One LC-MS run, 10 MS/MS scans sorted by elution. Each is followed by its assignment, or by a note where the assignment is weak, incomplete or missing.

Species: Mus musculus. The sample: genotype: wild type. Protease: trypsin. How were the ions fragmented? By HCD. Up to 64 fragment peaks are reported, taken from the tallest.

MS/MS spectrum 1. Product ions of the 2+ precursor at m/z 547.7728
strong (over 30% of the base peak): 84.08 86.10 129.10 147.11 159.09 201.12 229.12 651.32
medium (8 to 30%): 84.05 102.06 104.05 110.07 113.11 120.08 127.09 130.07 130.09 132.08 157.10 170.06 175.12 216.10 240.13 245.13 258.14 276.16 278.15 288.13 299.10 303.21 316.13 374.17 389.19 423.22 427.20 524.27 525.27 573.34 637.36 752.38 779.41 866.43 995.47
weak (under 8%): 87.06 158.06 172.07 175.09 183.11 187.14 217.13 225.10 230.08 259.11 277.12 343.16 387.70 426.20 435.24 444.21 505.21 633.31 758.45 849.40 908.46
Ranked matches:
#1 VENDLTFEK	very high
Bonds covered: 8 of 8
Matched peaks: imm E-H2O 84.05, imm K-NH3 84.08, imm L/I 86.10, imm N 87.06, imm E 102.06, imm F 120.08, y1-H2O 129.10, y1-NH3 130.09, y1 147.11, a2 201.12, b2 229.12, y2-H2O 258.14, y2 276.16, b3 343.16, y3 423.22, int. NDLT 444.21, y4 524.27, y5 637.36, y6 752.38, y7-NH3 849.40, y7 866.43, y8 995.47

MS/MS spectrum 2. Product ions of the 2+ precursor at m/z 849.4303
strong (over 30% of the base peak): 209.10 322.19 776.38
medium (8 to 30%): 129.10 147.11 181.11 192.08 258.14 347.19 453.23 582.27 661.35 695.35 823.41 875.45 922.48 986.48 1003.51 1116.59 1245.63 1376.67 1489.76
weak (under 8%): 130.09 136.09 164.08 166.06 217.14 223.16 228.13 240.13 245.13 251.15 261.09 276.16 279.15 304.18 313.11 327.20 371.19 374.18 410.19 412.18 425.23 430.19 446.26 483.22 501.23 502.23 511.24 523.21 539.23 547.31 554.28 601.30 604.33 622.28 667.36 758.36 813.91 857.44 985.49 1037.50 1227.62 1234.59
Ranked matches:
#1 NSHRSLSGC[Carbamidomethyl]PIAAAEK	high
Bonds covered: 5 of 15
Matched peaks: y1-H2O 129.10, y1-NH3 130.09, y1 147.11, y2-H2O 258.14, y2 276.16, int. IAAA 327.20, y3 347.19, a5 554.28, b5 582.27, a6 667.36, b6 695.35, b15^2 776.38, y10-H2O 985.49, y10 1003.51, y11 1116.59

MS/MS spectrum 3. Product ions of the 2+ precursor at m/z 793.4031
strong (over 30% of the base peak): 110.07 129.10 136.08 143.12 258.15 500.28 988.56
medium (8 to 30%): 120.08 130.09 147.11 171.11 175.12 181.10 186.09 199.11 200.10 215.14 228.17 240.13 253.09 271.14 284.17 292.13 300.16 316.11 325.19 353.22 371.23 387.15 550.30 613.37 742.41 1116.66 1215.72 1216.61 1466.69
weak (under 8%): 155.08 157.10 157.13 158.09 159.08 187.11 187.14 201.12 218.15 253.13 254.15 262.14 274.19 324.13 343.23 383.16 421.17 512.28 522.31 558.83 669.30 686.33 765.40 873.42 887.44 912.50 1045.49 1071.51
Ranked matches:
#1 QAAVGQGDFSLLDHK	high
Bonds covered: 5 of 14
Matched peaks: imm H 110.07, imm F 120.08, y1-H2O 129.10, y1-NH3 130.09, y1 147.11, b2 200.10, b3-H2O 253.13, b3 271.14, y2 284.17, y4 512.28

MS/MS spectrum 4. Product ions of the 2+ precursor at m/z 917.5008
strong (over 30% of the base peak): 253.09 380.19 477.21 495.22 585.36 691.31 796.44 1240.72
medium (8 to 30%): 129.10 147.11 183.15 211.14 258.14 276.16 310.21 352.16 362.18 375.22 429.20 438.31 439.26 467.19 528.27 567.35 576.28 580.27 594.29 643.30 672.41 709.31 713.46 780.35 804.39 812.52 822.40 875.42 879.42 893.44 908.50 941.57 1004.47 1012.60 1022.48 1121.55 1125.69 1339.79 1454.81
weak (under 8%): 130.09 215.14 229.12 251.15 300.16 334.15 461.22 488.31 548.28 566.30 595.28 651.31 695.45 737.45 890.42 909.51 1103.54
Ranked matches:
#1 ELHDVDLAEVKPLVEK	very high
Bonds covered: 14 of 15
Matched peaks: y1-H2O 129.10, y1-NH3 130.09, y1 147.11, int. PL-CO 183.15, int. PL 211.14, a2 215.14, int. DL 229.12, int. LH 251.15, int. HD 253.09, y2-H2O 258.14, y2 276.16, int. DLA 300.16, int. PLV 310.21, int. HDV 352.16, b3-H2O 362.18, y3 375.22, b3 380.19, int. DLAE 429.20, int. VKPL 438.31, int. PLVE 439.26, int. HDVD 467.19, b4-H2O 477.21, y4 488.31, b4 495.22, a5 566.30, y5-H2O 567.35, b5-H2O 576.28, y5 585.36, b5 594.29, b6-H2O 691.31, y6-H2O 695.45, b6 709.31, y6 713.46, y14^2 796.44, b7-H2O 804.39, y7 812.52, b7 822.40, b8-H2O 875.42, b8 893.44, p-H2O^2 908.50, y8 941.57, b9-H2O 1004.47, y9 1012.60, b9 1022.48, b10-H2O 1103.54, b10 1121.55, y10 1125.69, y11 1240.72, y12 1339.79, y13 1454.81

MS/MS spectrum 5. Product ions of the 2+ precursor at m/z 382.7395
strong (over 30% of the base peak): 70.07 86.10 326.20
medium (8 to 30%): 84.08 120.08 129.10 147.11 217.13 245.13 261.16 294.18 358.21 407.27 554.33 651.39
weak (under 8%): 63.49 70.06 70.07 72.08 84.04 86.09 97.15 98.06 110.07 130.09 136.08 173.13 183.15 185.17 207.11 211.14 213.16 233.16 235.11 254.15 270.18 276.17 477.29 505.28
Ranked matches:
#1 KAASFLK	low
Matched peaks: imm K-NH3 84.08, imm L/I 86.10, imm F 120.08, y1-H2O 129.10, y1-NH3 130.09, y1 147.11, b3-NH3 254.15, b4 358.21, y3 407.27, a5 477.29, b5 505.28

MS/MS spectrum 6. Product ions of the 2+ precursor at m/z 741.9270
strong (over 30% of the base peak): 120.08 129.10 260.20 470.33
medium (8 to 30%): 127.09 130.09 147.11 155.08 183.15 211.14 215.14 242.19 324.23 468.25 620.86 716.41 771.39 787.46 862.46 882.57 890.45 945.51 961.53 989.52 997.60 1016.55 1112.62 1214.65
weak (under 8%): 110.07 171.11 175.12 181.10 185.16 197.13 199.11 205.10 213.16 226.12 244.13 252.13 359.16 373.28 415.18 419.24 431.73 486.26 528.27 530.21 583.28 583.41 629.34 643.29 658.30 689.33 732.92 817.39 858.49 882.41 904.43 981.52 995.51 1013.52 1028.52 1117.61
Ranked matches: no peptide assigned

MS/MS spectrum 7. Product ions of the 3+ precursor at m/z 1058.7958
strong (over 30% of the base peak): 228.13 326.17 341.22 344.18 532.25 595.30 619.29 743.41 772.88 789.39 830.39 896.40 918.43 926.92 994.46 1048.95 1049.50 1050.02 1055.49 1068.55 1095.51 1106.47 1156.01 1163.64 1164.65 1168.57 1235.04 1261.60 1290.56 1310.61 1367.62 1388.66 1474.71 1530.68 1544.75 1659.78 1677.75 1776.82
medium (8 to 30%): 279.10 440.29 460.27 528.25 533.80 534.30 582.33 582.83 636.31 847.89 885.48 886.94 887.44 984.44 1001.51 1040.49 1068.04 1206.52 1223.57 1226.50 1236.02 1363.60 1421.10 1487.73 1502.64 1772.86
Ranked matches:
#1 AVYDEQGTVDEDSAGLNQDRDWDAYWR	very high
Bonds covered: 13 of 26
Matched peaks: y4 595.30, y13^2 847.89, y6 896.40, y15^2 926.92, y16^2 984.44, y17^2 1048.95, y18^2 1106.47, y19^2 1156.01, y20^2 1206.52, y21-NH3^2 1226.50, y21^2 1235.04, b23^2 1290.56, y23^2 1363.60, y24^2 1421.10, y25^2 1502.64, y13-NH3 1677.75

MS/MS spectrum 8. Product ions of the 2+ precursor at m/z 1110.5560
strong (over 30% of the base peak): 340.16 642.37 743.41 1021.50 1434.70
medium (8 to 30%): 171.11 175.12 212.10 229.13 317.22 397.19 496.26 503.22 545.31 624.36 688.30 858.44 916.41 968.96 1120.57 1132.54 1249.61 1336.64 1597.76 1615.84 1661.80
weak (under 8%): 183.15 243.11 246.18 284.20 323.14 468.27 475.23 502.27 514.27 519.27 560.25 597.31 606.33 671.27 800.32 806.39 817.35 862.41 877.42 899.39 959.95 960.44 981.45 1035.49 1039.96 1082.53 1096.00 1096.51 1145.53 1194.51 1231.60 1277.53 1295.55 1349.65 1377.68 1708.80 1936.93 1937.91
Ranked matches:
#1 GLLPNQYGQEVYDTPPMAVK	very high
Bonds covered: 14 of 19
Matched peaks: b2 171.11, int. PN 212.10, int. NQ 243.11, y2 246.18, b3 284.20, y3 317.22, int. PNQ 340.16, int. PPMA 397.19, int. PPMAV 496.26, y5 545.31, int. PNQYG 560.25, b6-NH3 606.33, y6 642.37, int. PNQYGQ 688.30, y7 743.41, y8 858.44, y17-H2O^2 959.95, y17-NH3^2 960.44, y17^2 968.96, y9 1021.50, b10-H2O 1082.53, y10 1120.57, y11-H2O 1231.60, y11 1249.61, y12 1377.68, y13 1434.70, y14 1597.76, y15-NH3 1708.80, y17 1936.93

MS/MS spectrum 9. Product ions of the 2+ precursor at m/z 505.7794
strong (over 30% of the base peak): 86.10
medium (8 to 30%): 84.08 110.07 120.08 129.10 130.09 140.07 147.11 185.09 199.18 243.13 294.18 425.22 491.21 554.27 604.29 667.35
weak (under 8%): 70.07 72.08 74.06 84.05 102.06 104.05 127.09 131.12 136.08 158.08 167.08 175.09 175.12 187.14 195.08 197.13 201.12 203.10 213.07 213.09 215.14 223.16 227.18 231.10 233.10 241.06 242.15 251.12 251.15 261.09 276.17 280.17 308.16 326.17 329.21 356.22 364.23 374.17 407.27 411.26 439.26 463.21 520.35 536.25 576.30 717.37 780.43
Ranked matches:
#1 FHRYIFK	low
#2 SVM[Oxidation]NRIFK	very low
More than one sequence is compatible with the scan.
Matched peaks for the first candidate: imm K-NH3 84.08, imm L/I 86.10, imm H 110.07, imm F 120.08, y1-H2O 129.10, y1-NH3 130.09, imm Y 136.08, y1 147.11, y2-H2O 276.17, y2 294.18, y3 407.27
Probable second peptide in the scan: ETLLEMFK/2 at m/z 505.77, with b2 231.10, y3 425.22, y4 554.27, y5 667.35, y6 780.43

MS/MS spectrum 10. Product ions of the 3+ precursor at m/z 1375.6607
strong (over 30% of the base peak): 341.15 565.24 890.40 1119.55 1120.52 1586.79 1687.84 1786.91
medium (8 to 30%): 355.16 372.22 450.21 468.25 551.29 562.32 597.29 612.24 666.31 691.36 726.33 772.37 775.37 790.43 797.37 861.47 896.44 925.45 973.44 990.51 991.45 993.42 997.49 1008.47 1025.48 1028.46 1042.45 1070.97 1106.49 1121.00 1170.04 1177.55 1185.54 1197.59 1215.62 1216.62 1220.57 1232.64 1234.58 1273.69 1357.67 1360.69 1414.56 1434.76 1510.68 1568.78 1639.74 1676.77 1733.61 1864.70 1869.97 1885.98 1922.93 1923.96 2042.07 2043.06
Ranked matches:
#1 SHPQDPIDTKDFEQEC[Carbamidomethyl]GVGVVVTPEQIEEAVESTINK	very high
Bonds covered: 21 of 36
Matched peaks: int. PQD 341.15, int. PEQ 355.16, b4 450.21, int. PEQI 468.25, y10-H2O^2 551.29, y5 562.32, b5 565.24, int. PEQIE 597.29, int. PQDPID 666.31, y6 691.36, int. PEQIEE 726.33, b7 775.37, y7 790.43, y8 861.47, b8 890.40, b9-H2O 973.44, y9 990.51, b9 991.45, b18^2 1042.45, b19^2 1070.97, b10 1119.55, b20^2 1120.52, b21^2 1170.04, y11-NH3 1215.62, y11-NH3+i 1216.62, y11 1232.64, b11 1234.58, y12 1360.69, b13 1510.68, y14-H2O 1568.78, y14 1586.79, y15 1687.84, y16 1786.91, y17 1885.98, y19 2042.07, y19+i 2043.06